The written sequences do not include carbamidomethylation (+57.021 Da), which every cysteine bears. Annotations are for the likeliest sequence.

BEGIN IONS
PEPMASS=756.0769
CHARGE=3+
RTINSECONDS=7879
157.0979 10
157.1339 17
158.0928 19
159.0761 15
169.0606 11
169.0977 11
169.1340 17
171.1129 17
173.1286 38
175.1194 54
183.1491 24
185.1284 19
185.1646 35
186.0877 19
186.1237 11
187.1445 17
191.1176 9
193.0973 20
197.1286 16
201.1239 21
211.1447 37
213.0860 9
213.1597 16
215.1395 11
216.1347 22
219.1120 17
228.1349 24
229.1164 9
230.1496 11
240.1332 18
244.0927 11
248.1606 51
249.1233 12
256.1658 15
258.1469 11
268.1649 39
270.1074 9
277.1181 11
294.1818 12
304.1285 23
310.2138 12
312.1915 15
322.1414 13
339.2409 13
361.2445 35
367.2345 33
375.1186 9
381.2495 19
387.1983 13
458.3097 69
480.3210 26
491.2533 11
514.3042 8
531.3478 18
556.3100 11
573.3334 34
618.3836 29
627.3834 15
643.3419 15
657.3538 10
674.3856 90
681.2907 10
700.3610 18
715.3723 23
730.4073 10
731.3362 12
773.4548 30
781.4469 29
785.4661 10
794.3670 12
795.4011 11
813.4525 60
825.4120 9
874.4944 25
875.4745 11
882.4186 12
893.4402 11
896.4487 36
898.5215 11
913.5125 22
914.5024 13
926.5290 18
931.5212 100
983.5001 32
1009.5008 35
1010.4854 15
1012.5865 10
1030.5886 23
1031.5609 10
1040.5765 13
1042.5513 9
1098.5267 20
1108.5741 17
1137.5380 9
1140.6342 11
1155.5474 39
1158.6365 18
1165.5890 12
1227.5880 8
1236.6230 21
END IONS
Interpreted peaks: 175.1194 (y1 +R) | 458.3097 (y4 +GLI) | 573.3334 (y5 +N[Deamidated]) | 674.3856 (y6 +T) | 773.4548 (y7 +V) | 874.4944 (y8 +T) | 931.5212 (y9 +G) | 1030.5886 (y10 +V) | 1158.6365 (y12 +GA) | 216.1347 (b2 +SK) | 157.0979 (b3^2+ +P) | 1009.5008 (b9) | 1108.5741 (b10 +V) | 1165.5890 (b11 +G) | 1236.6230 (b12 +A) | 158.0928 (y1-17) | 556.3100 (y5-17) | 657.3538 (y6-17) | 913.5125 (y9-18) | 914.5024 (y9-17) | 1012.5865 (y10-18) | 1140.6342 (y12-18) | 731.3362 (b7-18) | 896.4487 (b18-17^2+) | 228.1349 (VGA internal) | 240.1332 (VGT-18 internal) | 258.1469 (VGT internal) | 270.1074 (PDG internal) | 304.1285 (GYT-18 internal) | 322.1414 (GYT internal) | 681.2907 (PDGYTF internal)
First choice: SKPDGYTFLVGAVGTVTN[Deamidated]GLIR, 98%
Molecular formula: C102H164N26O32 | Theoretical neutral mass: 2265.2005 Da | Precursor mass error: +3.7 ppm | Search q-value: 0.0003 | Source protein: Extra-cytoplasmic Solute Receptor (bug, Q1LIS8) | Protein positions: 86-107 | Neutral mass: 2265.209 Da | Order taken from the database: S1-K2, D4-L9, G19-I21

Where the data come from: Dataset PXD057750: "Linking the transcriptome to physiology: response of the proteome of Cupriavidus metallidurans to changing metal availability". Organism of origin: Cupriavidus metallidurans CH34. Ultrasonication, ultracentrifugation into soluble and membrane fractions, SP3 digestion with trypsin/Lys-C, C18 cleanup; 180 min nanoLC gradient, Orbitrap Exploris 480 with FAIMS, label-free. Sample conditions: medium: Tris-buffered mineral salt medium with sodium gluconate. Digestion protease: trypsin. Note that the data were acquired on Orbitrap Exploris 480 with HCD fragmentation.